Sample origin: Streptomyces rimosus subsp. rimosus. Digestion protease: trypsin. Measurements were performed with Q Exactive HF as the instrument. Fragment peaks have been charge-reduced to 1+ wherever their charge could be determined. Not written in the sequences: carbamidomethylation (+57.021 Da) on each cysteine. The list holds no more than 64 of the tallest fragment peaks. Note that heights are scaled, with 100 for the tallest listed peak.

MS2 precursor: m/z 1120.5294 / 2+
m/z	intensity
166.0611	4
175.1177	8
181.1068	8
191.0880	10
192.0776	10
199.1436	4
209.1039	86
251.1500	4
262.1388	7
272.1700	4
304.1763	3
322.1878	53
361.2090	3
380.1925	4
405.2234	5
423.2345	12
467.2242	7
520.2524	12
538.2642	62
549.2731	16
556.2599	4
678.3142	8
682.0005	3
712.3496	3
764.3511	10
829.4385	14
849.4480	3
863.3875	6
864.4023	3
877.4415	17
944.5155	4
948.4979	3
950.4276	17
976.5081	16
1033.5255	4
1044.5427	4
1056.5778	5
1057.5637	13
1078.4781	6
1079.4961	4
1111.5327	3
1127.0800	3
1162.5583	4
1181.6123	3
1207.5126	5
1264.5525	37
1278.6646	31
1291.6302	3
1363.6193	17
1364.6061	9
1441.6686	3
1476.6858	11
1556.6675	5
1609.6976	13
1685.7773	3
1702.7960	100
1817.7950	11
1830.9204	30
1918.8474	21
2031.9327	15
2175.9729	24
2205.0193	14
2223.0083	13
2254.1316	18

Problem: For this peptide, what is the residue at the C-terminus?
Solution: Lysine, K.

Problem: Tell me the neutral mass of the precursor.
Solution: Take the m/z, subtract 1.00728, multiply what remains by 2, and you get 2239.044 Da.

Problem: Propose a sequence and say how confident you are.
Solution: {"AHLTDPEIVGEQSGQEGMVDK": "firm, 99%"}

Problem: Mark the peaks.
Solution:
262.1388  y2
361.2090  y3
549.2731  y5
678.3142  y6
863.3875  y8
950.4276  y9
1078.4781  y10
1207.5126  y11
1264.5525  y12
1363.6193  y13
1476.6858  y14
1702.7960  y16
1817.7950  y17
1918.8474  y18
2031.9327  y19
209.1039  b2
322.1878  b3
423.2345  b4
538.2642  b5
764.3511  b7
877.4415  b8
976.5081  b9
1033.5255  b10
1162.5583  b11
1685.7773  y16-NH3
304.1763  b3-H2O
405.2234  b4-H2O
520.2524  b5-H2O
181.1068  a2
849.4480  a8
1111.5327  p-H2O++
251.1500  int. HL
467.2242  int. HLTD

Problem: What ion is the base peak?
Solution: The ion y16 gives the peak at m/z 1702.7960; it corresponds to the last 16 residues (PEIVGEQSGQEGMVDK), charge 1+.

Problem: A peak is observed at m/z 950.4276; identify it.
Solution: The annotation at m/z 950.4276 is y9, which stands for the last 9 residues (SGQEGMVDK), charge 1+.

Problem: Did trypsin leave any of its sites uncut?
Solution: No missed sites.

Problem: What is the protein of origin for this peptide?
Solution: Glycerol uptake facilitator protein (glpF1, A0ABY3ZB93), residues 112 to 132.